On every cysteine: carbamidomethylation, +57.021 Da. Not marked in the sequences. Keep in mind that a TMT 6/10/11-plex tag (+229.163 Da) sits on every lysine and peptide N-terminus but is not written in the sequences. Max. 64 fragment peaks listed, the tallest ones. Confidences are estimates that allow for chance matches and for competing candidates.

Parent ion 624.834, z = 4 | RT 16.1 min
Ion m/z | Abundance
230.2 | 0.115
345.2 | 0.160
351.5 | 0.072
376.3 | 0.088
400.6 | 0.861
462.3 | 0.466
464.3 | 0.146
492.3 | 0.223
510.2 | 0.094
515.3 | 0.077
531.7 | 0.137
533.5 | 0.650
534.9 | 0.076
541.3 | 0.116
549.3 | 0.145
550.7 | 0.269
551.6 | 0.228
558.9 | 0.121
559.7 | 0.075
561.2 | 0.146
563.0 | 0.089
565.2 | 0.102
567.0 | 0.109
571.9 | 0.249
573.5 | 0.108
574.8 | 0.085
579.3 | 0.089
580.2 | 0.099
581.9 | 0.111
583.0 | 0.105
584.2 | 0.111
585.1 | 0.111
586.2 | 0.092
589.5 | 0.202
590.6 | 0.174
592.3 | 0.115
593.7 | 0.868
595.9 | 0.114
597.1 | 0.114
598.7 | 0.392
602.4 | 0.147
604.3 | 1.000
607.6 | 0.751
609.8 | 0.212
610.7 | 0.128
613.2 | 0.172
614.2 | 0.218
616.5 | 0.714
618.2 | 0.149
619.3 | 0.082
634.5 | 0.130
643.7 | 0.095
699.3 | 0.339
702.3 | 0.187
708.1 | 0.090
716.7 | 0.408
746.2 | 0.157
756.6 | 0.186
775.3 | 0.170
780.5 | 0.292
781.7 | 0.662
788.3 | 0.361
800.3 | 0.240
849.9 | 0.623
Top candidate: RNPSDVSDESDKSTSGK (0.95)
Molecular formula: C94[13C]12H177N26[15N]3O39 | Monoisotopic mass: 2495.3072 Da | Share of listed intensity explained: 23% | Source protein: Neuron navigator 2 (NAV2, Q8IVL1) | Residues whose order the peaks leave open: R1-D5, V6-S7, S10-D11, K12-G16
Labelled peaks: 376.3: y1; 634.5: y8++; 699.3: y9++; 756.6: y10++; 849.9: y12++; 400.6: b5++; 550.7: b8++; 716.7: b11++; 533.5: y6++ or y11+++

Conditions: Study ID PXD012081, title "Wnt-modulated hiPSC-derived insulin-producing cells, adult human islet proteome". Organism of origin: Homo sapiens. Sample details: run type: fraction series; material: hiPSC-derived pancreatic endocrine cells and adult pancreatic islets (mixed in TMT pool); extract: basic pH reversed-phase peptide fraction. Digestion protease: trypsin. Spectra were recorded on Orbitrap Fusion using CID fragmentation. Expect fragment mass errors of up to 0.5 m/z.